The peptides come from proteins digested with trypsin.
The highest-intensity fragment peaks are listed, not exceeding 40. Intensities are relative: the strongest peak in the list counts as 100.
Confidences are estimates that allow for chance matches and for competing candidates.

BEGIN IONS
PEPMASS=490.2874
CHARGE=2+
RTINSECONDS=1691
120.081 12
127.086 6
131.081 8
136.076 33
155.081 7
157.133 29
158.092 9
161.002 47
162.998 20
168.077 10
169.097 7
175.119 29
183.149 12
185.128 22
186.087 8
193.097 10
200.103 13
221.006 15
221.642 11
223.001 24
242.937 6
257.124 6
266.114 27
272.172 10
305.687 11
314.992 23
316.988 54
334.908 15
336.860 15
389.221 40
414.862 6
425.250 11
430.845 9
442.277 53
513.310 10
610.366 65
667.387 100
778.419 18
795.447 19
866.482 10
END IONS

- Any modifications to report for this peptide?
  No, none to report.

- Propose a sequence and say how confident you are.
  {"LAQGPAPAVR": "very strong"}

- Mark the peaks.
  y1 175.119, y4 442.277, y5 513.310, y6 610.366, y6 2+ 305.687, y7 667.387, y8 795.447, y9 866.482, b2 185.128, y1-NH3 158.092, y4-NH3 425.250, y8-NH3 778.419, a2 157.133, internal GP-CO 127.086, internal GP 155.081, internal PA 169.097, internal QG 186.087, internal AQ 200.103, internal AQG 257.124

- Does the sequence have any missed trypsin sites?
  Count: 0.

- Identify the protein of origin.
  protein-tyrosine-phosphatase (PTSG_13149, F2USN3, Salpingoeca rosetta), residues 3738 to 3747.

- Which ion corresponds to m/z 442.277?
  The ion y4 accounts for m/z 442.277: the last 4 residues (PAVR), charge 1+.

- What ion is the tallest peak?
  The ion y7 gives the peak at m/z 667.387; it corresponds to the last 7 residues (GPAPAVR), charge 1+.